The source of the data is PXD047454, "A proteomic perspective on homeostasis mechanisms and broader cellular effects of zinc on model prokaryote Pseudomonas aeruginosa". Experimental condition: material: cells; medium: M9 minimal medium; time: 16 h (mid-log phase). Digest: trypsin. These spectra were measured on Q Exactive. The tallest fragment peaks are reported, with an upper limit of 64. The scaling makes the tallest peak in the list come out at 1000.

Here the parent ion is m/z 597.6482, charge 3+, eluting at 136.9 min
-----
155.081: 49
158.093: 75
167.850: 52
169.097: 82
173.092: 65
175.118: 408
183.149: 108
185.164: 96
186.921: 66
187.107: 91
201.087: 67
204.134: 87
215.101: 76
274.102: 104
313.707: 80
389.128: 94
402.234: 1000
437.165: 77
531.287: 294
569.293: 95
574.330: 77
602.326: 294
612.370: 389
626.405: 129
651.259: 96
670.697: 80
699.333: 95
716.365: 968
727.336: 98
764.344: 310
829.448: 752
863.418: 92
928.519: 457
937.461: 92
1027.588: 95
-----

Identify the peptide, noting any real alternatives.
VDTGDYIVVINAEQVR
Certainty: 99%
Also possible: none

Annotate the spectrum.
158.093,y1-NH3
173.092,int AE-CO
175.118,y1
187.107,a2
201.087,int AE
215.101,b2
274.102,int DTG
389.128,int DTGD
437.165,int TGDY
531.287,y4
602.326,y5
651.259,b6
699.333,y6-NH3
716.365,y6
764.344,b7
829.448,y7
863.418,b8
928.519,y8
1027.588,y9